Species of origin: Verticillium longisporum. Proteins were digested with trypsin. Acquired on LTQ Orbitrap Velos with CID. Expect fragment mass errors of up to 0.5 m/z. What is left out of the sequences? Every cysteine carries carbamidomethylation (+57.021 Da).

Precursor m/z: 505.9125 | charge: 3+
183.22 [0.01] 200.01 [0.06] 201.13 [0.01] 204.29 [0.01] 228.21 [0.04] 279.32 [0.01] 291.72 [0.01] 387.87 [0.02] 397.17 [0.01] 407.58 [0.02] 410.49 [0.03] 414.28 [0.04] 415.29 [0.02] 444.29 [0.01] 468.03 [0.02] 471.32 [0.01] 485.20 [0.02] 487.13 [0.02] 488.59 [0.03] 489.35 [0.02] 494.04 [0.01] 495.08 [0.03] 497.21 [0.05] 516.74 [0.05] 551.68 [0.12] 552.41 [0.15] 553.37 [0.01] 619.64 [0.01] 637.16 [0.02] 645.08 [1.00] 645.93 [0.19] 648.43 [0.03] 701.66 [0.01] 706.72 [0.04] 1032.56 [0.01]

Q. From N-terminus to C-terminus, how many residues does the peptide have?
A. It has 13 residues.

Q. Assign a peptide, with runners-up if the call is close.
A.
* NLWAPDISYHDGK | confident, 99%

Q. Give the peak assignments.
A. a2 (200.01), b2 (228.21), y7++ (410.49), b3 (414.28), y9++ (516.74), y10++ (551.68), y11++ (645.08)

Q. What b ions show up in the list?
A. b2 and b3.

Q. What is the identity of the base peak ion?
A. It is y11++ at m/z 645.08: the last 11 residues (WAPDISYHDGK), charge 2+.